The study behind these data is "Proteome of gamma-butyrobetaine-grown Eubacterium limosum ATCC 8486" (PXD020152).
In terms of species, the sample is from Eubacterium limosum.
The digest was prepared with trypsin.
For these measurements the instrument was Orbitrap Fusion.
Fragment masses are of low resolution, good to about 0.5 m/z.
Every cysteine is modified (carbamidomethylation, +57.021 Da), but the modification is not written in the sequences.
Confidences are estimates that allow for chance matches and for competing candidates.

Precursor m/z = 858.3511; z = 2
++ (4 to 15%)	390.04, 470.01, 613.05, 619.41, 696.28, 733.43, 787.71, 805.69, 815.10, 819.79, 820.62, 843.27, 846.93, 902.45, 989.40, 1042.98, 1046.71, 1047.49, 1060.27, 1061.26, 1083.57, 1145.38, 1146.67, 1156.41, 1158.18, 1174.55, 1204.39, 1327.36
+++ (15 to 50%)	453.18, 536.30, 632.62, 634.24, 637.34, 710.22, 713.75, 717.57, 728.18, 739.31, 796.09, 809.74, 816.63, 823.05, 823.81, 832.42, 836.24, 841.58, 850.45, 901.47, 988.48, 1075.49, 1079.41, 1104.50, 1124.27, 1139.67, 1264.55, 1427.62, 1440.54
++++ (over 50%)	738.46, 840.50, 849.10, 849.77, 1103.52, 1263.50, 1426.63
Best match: CEYCDSYTTFIEK
Estimated confidence: 99%
Modifications: only the fixed ones; Precursor mass error: +1.3 ppm; Intensity explained: 51%; Bonds covered: 10 of 12; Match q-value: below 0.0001; Taxon: Eubacterium limosum; Order taken from the database: C1-E2, E12-K13
Fragment assignments: b3 at 453.18, y4 at 536.30, b4 at 613.05, y5 at 637.34, b5-H2O at 710.22, b5 at 728.18, y6 at 738.46, y6 iso1 at 739.31, b6 at 815.10, precursor-H2O^2 at 849.10, y7 at 901.47, y7 iso1 at 902.45, y8 at 988.48, y8 iso1 at 989.40, b8-H2O at 1061.26, b8 at 1079.41, y9 at 1103.52, y9 iso1 at 1104.50, y10 at 1263.50, y10 iso1 at 1264.55, b10 at 1327.36, y11 at 1426.63, y11 iso1 at 1427.62, b11 at 1440.54